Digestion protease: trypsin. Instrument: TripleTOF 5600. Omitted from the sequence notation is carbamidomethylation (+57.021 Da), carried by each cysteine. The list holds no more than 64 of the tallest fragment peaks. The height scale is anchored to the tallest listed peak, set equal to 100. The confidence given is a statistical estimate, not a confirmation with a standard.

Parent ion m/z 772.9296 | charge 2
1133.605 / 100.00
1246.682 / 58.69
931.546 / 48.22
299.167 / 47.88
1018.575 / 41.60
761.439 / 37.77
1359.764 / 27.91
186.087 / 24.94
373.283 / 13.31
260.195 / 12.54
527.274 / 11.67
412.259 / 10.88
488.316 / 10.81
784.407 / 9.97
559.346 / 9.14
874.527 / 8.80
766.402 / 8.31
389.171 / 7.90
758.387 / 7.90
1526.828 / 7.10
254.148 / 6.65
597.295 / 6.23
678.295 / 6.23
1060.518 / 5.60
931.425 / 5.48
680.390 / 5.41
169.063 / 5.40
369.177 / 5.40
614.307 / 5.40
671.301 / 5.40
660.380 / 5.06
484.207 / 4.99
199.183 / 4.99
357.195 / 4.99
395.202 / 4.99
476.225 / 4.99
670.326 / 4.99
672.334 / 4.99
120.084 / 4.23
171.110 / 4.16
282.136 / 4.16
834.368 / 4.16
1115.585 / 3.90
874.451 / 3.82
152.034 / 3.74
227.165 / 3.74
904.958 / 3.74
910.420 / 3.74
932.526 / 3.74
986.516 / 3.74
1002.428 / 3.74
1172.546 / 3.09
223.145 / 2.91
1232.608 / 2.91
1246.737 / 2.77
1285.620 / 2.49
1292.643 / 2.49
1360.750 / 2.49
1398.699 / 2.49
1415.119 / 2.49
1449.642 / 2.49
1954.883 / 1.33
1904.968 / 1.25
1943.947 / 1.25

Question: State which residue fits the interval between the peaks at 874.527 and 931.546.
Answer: The residue mass of glycine (G) is 57.021, which matches the gap of 57.019.

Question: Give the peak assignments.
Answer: 260.195 (y2), 373.283 (y3), 488.316 (y4), 559.346 (y5), 660.380 (y6), 761.439 (y7), 874.527 (y8), 931.546 (y9), 1018.575 (y10), 1133.605 (y11), 1246.682 (y12), 1359.764 (y13), 680.390 (y13^2+), 186.087 (b2), 299.167 (b3), 412.259 (b4), 527.274 (b5), 614.307 (b6), 784.407 (b8), 986.516 (b10), 1115.585 (y11-H2O), 169.063 (b2-NH3), 597.295 (b6-NH3), 766.402 (b8-H2O)

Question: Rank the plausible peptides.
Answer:
  GQLLDSGITTADILK	very strong